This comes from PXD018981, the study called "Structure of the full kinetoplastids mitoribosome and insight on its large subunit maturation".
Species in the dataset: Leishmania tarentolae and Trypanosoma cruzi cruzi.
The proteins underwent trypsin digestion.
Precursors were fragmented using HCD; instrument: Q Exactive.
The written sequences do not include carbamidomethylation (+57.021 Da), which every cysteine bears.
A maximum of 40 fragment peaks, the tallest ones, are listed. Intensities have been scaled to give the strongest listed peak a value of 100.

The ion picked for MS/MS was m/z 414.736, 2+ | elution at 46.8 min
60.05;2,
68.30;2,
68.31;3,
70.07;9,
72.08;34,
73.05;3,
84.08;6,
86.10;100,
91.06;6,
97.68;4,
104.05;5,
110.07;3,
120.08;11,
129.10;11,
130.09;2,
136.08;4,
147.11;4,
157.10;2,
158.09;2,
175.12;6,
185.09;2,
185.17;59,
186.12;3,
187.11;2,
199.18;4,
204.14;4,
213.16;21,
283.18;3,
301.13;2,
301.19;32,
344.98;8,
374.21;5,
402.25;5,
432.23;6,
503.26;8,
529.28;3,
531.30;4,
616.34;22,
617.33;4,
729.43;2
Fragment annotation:
imm(S)	60.05
imm(P)	70.07
imm(V)	72.08
imm(K-NH3)	84.08
imm(L/I)	86.10
imm(M)	104.05
y1-H2O	129.10
y1-NH3	130.09
y1	147.11
internal-SP-CO	157.10
internal-SP	185.09
a2	185.17
y2-H2O	186.12
y2-NH3	187.11
y2	204.14
b2	213.16
y3-H2O	283.18
y3	301.19
y4	432.23
y5	529.28
Putative peptide: IVSPMPGK (99%)
Chemical formula: C37H65N9O10S; Monoisotopic mass: 827.4575 Da; Matched intensity: 74%; Bond coverage: 6 of 7; From protein: Methylcrotonoyl-coa carboxylase biotinylated subunitprotein-like protein (LtaPh_3136200, A0A640KPA4); Location: 664-671; Stretches of unproven order: I1-V2